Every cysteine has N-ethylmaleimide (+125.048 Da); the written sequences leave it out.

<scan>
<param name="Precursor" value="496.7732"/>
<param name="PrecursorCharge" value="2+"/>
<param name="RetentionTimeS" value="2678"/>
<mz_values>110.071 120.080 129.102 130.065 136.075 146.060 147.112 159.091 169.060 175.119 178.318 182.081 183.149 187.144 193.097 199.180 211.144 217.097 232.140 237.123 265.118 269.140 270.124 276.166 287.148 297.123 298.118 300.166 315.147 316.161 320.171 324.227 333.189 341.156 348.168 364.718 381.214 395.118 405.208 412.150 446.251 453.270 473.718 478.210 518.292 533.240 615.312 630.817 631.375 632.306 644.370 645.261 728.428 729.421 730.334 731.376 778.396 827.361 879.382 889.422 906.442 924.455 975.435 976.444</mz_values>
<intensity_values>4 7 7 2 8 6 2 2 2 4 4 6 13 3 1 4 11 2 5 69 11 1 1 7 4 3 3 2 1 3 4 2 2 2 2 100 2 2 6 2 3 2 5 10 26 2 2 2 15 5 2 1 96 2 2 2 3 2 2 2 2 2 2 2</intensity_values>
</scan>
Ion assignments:
y1 +R: 175.119
y2 +T: 276.166
y3 +E: 405.208
y4 +I: 518.292
y5 +L: 631.375
y6 +P: 728.428
y6++: 364.718
y7++ +Y: 446.251
b2 +TY: 265.118
a2: 237.123
int PL-CO: 183.149
int PL: 211.144
int PLI: 324.227
int PLIE: 453.270
imm. Y: 136.075
Call: TYPLIETR (0.99)
Molecular formula: C45H73N11O14
Calculated monoisotopic mass: 991.5338 Da
Intensity explained: 73%
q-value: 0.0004

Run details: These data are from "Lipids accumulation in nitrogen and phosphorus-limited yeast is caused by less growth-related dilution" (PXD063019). The study's record names Yarrowia lipolytica and Rhodotorula toruloides. Sample details: strain: IFO0880; material: cells; method: label-free data-dependent acquisition, Orbitrap Fusion Lumos. The peptides come from proteins digested with trypsin. How were the ions fragmented? By HCD.